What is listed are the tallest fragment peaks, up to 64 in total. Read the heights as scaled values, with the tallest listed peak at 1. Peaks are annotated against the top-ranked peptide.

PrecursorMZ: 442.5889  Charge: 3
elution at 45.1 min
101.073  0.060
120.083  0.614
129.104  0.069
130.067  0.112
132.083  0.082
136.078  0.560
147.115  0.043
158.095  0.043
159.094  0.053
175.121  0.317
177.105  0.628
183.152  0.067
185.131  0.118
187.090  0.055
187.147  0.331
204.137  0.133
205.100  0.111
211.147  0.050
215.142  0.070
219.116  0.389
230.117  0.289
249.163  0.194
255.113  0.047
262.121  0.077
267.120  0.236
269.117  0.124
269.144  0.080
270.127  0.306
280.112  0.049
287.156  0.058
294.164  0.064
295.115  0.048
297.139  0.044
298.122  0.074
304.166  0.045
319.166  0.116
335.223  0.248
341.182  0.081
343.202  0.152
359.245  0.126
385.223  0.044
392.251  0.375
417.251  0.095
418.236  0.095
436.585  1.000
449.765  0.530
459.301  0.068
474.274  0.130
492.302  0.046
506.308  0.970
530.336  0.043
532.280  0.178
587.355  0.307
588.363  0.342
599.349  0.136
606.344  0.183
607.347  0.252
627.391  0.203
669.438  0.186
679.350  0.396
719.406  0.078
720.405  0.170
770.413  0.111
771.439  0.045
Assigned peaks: y1 (175.121) | y2 (304.166) | y3 (417.251) | y4 (530.336) | y5 (627.391) | y6 2+ (392.251) | y7 2+ (449.765) | y8 2+ (506.308) | y9 2+ (599.349) | y1-NH3 (158.095) | b2-H2O (297.139) | b2-NH3 (298.122) | b5-H2O 2+ (341.182) | a1 (101.073) | a2 (287.156) | prec-H2O 3+ (436.585) | int LDR (385.223) | imm W (159.094)
Candidate sequences:
#1 QWLDRPLIER [99%]
Calculated mass: 1324.7252 Da; Mass error: +14.8 ppm; Cleavages seen: 9 of 9; Order taken from the database: none

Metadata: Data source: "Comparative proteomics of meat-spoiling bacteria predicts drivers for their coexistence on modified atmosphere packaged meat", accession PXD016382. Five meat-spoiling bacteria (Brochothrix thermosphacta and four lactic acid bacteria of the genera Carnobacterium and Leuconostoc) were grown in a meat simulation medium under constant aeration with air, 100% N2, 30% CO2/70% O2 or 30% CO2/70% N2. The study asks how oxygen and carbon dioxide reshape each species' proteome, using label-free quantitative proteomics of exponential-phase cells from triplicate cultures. The sample: material: bacterial cells; medium: meat simulation medium; time: exponential growth phase. Peptides were produced with trypsin as the protease. MS2 spectra: HCD, acquired on Q Exactive HF-X.